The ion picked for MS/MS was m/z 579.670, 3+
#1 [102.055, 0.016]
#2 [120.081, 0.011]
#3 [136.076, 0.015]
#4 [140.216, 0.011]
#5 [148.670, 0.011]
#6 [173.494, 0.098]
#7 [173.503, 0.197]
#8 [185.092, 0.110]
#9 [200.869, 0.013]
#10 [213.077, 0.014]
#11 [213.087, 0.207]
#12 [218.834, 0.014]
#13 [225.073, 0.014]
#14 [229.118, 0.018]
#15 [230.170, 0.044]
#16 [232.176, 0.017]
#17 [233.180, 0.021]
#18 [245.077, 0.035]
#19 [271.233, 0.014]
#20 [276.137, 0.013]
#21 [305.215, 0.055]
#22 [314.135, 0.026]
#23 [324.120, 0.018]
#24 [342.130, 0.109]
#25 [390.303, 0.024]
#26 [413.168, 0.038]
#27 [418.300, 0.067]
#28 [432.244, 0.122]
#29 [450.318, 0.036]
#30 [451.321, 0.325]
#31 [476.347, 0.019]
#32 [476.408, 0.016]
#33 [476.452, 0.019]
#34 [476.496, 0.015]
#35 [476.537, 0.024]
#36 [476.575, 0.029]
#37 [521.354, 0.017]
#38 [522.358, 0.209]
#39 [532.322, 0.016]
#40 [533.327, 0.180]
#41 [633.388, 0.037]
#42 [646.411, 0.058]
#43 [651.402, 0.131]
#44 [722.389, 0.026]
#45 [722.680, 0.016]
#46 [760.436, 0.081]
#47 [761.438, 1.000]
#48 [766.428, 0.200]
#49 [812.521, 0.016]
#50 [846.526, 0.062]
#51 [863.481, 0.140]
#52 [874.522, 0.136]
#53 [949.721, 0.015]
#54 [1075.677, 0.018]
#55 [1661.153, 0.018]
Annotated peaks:
* 451.321 = y1 +K(+304.21)
* 522.358 = y2 +A
* 651.402 = y3 +E
* 766.428 = y4 +D
* 863.481 = y5 +P
* 432.244 = y5 2+
* 418.300 = b1 +(+304.21)-L
* 533.327 = b2 +D
* 646.411 = b3 +L
* 761.438 = b4 +D
* 874.522 = b5 +I
* 633.388 = y3-H2O
* 390.303 = a1
* 846.526 = a5
* 185.092 = int. PD-CO
* 213.087 = int. PD
* 229.118 = int. DL
* 245.077 = int. DE
* 324.120 = int. PDE-H2O
* 342.130 = int. PDE
* 413.168 = int. PDEA
* 102.055 = immonium E
* 305.215 = cleaved tag
Ranking:
1. (+304.21)-LDLDIPDEAK(+304.21) (confident)
Elemental formula: C65[13C]14H131N13[15N]4O25
Calculated mass: 1735.9853 Da
Share of listed intensity explained: 78%
Bonds covered: 9 of 9
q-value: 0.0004
Taxon: Mus musculus
Neutral mass: 1735.988 Da

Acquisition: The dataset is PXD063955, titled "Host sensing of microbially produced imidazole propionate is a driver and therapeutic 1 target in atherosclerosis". The material is from Mus musculus. Digestion: trypsin. MS instrument: Orbitrap Fusion | fragmentation: HCD.